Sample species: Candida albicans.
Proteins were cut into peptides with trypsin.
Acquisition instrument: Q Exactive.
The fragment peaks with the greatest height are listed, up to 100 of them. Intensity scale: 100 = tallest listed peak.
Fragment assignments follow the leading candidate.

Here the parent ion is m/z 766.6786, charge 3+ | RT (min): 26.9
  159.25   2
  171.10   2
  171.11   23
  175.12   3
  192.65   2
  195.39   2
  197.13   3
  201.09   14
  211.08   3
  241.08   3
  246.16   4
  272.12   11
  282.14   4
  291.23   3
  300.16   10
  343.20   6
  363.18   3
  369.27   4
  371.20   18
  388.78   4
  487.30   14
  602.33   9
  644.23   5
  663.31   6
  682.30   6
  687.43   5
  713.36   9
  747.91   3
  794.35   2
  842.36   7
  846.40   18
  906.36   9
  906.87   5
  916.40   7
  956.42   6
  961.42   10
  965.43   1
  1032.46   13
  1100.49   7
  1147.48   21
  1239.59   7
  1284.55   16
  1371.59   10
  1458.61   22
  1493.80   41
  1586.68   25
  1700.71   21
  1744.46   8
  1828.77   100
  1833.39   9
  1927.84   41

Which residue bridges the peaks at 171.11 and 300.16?
The separation is 129.05, consistent with glutamate (E) at residue mass 129.04.

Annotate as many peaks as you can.
171.11: b(2)+; 175.12: y(1)+; 201.09: internal-AE; 246.16: y(2)+; 272.12: internal-AEA; 282.14: b(3)-H2O+; 300.16: b(3)+; 343.20: a(4)+; 371.20: b(4)+; 487.30: y(4)+; 602.33: y(5)+; 842.36: y(16)-NH3++; 846.40: y(7)+; 906.36: b(19)++; 961.42: y(8)+; 1032.46: y(9)+; 1147.48: y(10)+; 1284.55: y(11)+; 1371.59: y(12)+; 1458.61: y(13)+; 1586.68: y(15)+; 1700.71: y(16)+; 1828.77: y(18)+; 1927.84: y(19)+

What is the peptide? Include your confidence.
1. VAEAVGANGASSHDADEDDLQAR	99%

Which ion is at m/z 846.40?
Peak m/z 846.40 -> y(7)+: the last 7 residues (EDDLQAR), charge 1+.

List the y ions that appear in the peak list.
y1, y2, y4, y5, y7, y8, y9, y10, y11, y12, y13, y15, y16, y18 and y19.